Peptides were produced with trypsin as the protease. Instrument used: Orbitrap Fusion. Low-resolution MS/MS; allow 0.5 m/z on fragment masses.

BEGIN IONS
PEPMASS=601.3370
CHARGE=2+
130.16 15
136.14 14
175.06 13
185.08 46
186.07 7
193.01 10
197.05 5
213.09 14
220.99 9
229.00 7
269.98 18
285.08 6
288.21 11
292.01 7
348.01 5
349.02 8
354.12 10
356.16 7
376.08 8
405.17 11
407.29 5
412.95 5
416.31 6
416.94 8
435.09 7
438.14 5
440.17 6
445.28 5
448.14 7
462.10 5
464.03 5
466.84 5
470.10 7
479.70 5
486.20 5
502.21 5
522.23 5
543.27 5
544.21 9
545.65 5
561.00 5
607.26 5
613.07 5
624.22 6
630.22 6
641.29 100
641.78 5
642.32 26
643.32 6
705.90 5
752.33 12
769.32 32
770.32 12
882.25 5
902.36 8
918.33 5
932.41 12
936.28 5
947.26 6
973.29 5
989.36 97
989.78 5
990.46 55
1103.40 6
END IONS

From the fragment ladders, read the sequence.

The precursor ion (m/z 601.3370, charge 2+) has a neutral mass of 1200.659 Da.

The y ladder begins at 19.018 (water plus a proton) and is read from the C-terminus:
y1 175.06: +156.04 = R
y2 288.21: +113.15 = L/I
y3 416.31: +128.10 = K/Q
y4 544.21: +127.90 = K/Q
y5 641.29: +97.08 = P
y6 769.32: +128.03 = K/Q
y7 932.41: +163.09 = Y
y8 989.36: +56.95 = G
The gap from the last y ion to the whole peptide (MH+) is 212.31, which corresponds to perhaps D + P, or L/I + V (order unknown)

Reading from the N-terminal end, the b series starts at a proton (1.007):
b2 213.09: +212.08 = perhaps D + P, or L/I + V (order unknown)
b3 269.98: +56.89 = G

Together the steps give <gap 212.08>GY(K/Q)P(K/Q)(K/Q)LR, with each open stretch written as its mass. L is written for L/I.

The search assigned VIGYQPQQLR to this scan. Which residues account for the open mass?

VI weighs 212.152, for the gap of 212.08.
Whole peptide: calculated 1200.662 Da, measured 1200.659.

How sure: 0.99
Assigned peaks:
175.06: y1
288.21: y2
416.31: y3
544.21: y4
641.29: y5
769.32: y6
932.41: y7
466.84: y7^2+
989.36: y8
213.09: b2
269.98: b3
624.22: y5-NH3
752.33: y6-NH3
543.27: b5-H2O
185.08: a2
405.17: a4
136.14: imm(Y)
770.32: y6 isotope